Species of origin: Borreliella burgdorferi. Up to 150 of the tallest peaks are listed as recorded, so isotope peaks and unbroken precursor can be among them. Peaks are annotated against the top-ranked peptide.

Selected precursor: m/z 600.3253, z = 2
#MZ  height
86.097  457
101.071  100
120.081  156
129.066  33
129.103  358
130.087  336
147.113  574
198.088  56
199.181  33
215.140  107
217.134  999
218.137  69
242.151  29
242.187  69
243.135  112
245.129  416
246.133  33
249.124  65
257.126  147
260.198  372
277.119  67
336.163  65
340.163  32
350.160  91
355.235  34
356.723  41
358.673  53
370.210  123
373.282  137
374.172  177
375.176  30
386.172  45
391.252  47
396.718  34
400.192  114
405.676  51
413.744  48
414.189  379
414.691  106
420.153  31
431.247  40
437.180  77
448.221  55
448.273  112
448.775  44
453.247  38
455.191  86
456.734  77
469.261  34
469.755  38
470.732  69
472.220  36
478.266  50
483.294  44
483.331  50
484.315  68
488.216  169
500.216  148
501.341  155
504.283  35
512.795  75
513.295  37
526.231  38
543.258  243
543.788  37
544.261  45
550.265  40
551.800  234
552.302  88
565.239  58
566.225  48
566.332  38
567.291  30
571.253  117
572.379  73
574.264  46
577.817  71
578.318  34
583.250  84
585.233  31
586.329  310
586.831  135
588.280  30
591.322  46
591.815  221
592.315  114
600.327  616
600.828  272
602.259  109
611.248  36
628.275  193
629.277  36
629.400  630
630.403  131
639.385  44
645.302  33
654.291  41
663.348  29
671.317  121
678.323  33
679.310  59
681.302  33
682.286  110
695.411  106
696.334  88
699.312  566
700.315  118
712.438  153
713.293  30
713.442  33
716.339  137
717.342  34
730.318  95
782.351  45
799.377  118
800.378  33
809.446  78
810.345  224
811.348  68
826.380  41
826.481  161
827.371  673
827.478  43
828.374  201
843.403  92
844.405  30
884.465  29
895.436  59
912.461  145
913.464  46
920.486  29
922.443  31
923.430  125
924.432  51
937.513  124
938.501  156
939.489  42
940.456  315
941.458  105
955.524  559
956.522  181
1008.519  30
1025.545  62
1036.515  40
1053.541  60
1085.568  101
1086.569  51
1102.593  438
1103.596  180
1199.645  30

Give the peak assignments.
mz,ion
86.097,imm L/I
129.103,y1-H2O
130.087,y1-NH3
147.113,y1
242.187,b2
260.198,y2
373.282,y3
405.676,b6-NH3^2
414.189,b6^2
414.691,b6^2 M+1
470.732,b7^2
591.322,precursor-H2O^2
591.815,precursor-NH3^2
592.315,precursor-NH3^2 M+1
600.327,precursor^2
600.828,precursor^2 M+1
799.377,a6
800.378,a6 M+1
810.345,b6-NH3
811.348,b6-NH3 M+1
827.371,b6
828.374,b6 M+1
912.461,a7
913.464,a7 M+1
922.443,b7-H2O
923.430,b7-NH3
924.432,b7-NH3 M+1
940.456,b7
941.458,b7 M+1
1025.545,a8
1036.515,b8-NH3
1053.541,b8
1199.645,precursor

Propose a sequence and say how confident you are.
KIET[+79.9663]M[+15.9949]KILK (0.90)

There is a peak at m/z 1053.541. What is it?
The peak at m/z 1053.541 is b8: the first 8 residues (KIETMKIL), charge 1+.

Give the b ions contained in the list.
b2, b6, b7 and b8.